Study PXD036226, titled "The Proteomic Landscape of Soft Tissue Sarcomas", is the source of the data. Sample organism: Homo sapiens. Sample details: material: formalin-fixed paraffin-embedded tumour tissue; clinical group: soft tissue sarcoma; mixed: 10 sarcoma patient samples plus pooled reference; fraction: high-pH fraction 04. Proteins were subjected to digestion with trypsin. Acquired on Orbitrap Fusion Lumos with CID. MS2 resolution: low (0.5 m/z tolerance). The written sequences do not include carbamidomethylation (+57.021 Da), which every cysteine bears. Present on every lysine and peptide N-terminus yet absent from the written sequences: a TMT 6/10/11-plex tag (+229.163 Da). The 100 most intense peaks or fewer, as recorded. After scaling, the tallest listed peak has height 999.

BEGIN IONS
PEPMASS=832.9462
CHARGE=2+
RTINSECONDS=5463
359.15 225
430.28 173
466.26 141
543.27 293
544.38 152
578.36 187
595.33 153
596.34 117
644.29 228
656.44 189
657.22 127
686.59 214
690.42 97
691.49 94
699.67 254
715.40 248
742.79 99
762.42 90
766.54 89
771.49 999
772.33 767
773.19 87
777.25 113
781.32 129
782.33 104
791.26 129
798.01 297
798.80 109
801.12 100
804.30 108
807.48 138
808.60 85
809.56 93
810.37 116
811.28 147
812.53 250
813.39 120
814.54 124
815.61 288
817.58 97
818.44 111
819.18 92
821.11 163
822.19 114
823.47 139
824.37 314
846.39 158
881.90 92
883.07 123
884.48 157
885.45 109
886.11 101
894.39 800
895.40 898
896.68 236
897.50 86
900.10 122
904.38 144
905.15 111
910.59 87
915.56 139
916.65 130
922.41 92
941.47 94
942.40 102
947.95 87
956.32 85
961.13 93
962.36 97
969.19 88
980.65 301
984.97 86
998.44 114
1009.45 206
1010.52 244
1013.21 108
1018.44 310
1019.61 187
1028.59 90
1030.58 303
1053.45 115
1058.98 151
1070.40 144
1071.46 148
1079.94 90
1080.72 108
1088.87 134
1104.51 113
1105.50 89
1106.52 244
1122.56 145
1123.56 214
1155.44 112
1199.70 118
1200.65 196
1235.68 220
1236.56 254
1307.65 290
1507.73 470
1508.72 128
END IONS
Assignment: EALIDLGEEFSGR, high, 99%
Modifications: only the fixed ones
Molecular formula: C70[13C]4H118N17[15N]O25
Intensity explained: 25%
Cleavages seen: 9 of 12
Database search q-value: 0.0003
Precursor neutral mass: 1663.878 Da
Labelled peaks: 359.15 = b1 | 430.28 = b2 | 466.26 = y4 | 543.27 = b3 | 595.33 = y5 | 656.44 = b4 | 771.49 = b5 | 781.32 = y7 | 824.37 = precursor-H2O 2+ | 884.48 = b6 | 885.45 = b6 isotope | 894.39 = y8 | 941.47 = b7 | 1009.45 = y9 | 1104.51 = y10-H2O | 1122.56 = y10 | 1199.70 = b9 | 1235.68 = y11